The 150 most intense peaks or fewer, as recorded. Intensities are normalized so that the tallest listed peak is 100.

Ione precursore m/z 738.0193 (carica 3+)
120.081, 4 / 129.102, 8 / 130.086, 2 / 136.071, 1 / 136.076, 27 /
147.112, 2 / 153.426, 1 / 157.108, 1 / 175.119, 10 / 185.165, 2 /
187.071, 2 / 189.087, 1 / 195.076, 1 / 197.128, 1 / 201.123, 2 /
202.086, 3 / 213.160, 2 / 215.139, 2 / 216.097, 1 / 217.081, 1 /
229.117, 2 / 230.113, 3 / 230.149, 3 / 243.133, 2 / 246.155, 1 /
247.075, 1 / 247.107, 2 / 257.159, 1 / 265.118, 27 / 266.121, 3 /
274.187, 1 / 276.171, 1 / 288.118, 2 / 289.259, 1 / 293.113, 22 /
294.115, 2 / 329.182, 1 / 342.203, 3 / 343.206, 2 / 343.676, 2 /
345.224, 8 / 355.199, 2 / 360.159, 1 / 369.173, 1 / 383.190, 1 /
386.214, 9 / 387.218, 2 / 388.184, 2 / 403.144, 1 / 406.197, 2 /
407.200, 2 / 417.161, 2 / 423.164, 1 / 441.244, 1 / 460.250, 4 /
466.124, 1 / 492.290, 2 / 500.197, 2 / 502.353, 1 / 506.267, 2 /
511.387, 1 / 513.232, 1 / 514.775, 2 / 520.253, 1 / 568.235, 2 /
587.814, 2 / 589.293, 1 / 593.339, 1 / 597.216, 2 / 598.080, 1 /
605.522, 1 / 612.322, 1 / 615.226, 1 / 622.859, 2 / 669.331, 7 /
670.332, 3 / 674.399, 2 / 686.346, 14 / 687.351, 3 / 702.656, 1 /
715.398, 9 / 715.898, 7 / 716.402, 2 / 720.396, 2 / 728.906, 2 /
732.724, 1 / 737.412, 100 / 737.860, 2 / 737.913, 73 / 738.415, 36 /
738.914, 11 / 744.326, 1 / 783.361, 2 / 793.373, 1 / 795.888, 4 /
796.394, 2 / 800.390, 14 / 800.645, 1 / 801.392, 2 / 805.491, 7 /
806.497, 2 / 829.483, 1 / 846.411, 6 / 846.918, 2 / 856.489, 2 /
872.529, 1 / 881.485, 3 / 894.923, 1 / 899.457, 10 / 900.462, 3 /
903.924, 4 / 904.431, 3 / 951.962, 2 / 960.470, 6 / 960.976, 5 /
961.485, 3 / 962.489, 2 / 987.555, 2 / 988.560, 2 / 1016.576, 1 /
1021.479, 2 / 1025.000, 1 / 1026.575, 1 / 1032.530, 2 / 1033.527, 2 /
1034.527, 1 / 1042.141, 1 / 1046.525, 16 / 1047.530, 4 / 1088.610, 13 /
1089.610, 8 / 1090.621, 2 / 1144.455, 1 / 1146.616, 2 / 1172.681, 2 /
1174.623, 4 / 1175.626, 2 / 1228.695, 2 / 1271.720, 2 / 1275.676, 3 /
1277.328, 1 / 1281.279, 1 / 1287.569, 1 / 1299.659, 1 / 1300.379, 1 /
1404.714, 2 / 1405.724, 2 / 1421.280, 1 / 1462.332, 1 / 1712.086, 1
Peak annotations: 136.076 -> immonium Y, 265.118 -> a2, 293.113 -> b2, 1046.525 -> y9, 800.390 -> y7, 686.346 -> y6, 899.457 -> y8, 175.119 -> y1, 345.224 -> y3, 960.470 -> y17^2, 846.411 -> y15^2, 960.976 -> y17^2 M+1, 903.924 -> y16^2, 1174.623 -> y10, 460.250 -> y4, 1047.530 -> y9 M+1, 795.888 -> y14^2, 120.081 -> immonium F, 961.485 -> y17^2 M+2, 1275.676 -> y11, 230.149 -> internal TK, 904.431 -> y16^2 M+1, 266.121 -> a2 M+1, 687.351 -> y6 M+1, 900.462 -> y8 M+1, 801.392 -> y7 M+1, 187.071 -> internal GE, 1175.626 -> y10 M+1, 201.123 -> internal ID-28, 417.161 -> internal TGEE, 343.676 -> y6^2, 288.118 -> internal TGE, 796.394 -> y14^2 M+1, 229.117 -> internal ID, 406.197 -> b3, 846.918 -> y15^2 M+1, 1405.724 -> y12 M+1, 783.361 -> y7-17, 587.814 -> y10^2, 243.133 -> internal EI, 1404.714 -> y12, 215.139 -> internal EI-28, 294.115 -> b2 M+1, 951.962 -> y17-17^2, 388.184 -> b3-18, 246.155 -> y2, 403.144 -> internal DTGE, 217.081 -> internal DT, 894.923 -> y16-18^2, 1025.000 -> y18^2, 589.293 -> y5, 157.108 -> y1-18, 276.171 -> internal KF, 189.087 -> internal DT-28
Top hit: YEIDTGEETKFVNPEDVAR (99%)
PTMs: none | Calculated mass: 2211.0332 Da | Explained intensity: 38% | Bonds covered: 17 of 18 | Protein match: Heat shock 70 kDa protein 14 (HSPA14, Q0VDF9) | Protein's organism: Homo sapiens | Observed mass: 2211.036 Da

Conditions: Organism: Homo sapiens. Sample conditions: clinical group: histologically normal; time: fetal; material: ovary; extract: basic reversed-phase peptide fractionation; method: basic reversed-phase fractionation, LTQ Orbitrap Elite; fraction: 17. Digest: trypsin. The fragments were produced by HCD.